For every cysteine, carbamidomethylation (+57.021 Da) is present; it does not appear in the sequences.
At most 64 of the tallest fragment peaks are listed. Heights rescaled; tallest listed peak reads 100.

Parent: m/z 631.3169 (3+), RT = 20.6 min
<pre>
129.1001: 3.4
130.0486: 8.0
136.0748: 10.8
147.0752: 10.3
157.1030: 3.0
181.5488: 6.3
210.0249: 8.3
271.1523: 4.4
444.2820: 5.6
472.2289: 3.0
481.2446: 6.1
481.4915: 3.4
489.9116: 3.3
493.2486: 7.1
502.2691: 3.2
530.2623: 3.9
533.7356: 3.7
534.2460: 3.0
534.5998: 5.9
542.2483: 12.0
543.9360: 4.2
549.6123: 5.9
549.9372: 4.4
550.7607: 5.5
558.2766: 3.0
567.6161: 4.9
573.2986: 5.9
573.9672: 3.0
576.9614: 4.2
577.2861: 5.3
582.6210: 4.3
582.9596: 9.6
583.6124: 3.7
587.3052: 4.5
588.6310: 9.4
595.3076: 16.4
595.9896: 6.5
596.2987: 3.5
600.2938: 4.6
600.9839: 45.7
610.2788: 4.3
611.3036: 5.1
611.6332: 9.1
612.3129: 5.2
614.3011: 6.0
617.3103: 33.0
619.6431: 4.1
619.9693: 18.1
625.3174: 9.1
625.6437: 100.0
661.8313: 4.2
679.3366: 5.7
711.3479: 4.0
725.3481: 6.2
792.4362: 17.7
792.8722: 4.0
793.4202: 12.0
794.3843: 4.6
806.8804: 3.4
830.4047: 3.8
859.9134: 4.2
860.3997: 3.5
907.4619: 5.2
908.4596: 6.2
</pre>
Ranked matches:
1. RNRCQNRDVRQYVQ: 90%
Modifications: only the fixed ones
Molecular formula: C75H126N32O24S
Theoretical neutral mass: 1890.9343 Da
Backbone bonds with an ion: 5 of 13
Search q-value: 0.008
Protein: Lysozyme C (LYZ, P61626)
Protein's organism: Homo sapiens
Ions assigned: [(130.0486, "y1-NH3"), (136.0748, "immonium Y"), (147.0752, "y1"), (271.1523, "b2"), (493.2486, "b7++"), (542.2483, "b8-NH3++"), (550.7607, "b8++"), (600.2938, "b9++"), (625.3174, "prec-H2O+++"), (625.6437, "prec-NH3+++"), (792.4362, "y6"), (859.9134, "y13-NH3++"), (907.4619, "y7")]

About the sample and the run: The biological source of the sample is Homo sapiens. Experimental condition: material: tear fluid; extract: endogenous peptides (10 kDa filtrate). Protease: none. Run on Orbitrap Eclipse, fragmented with HCD.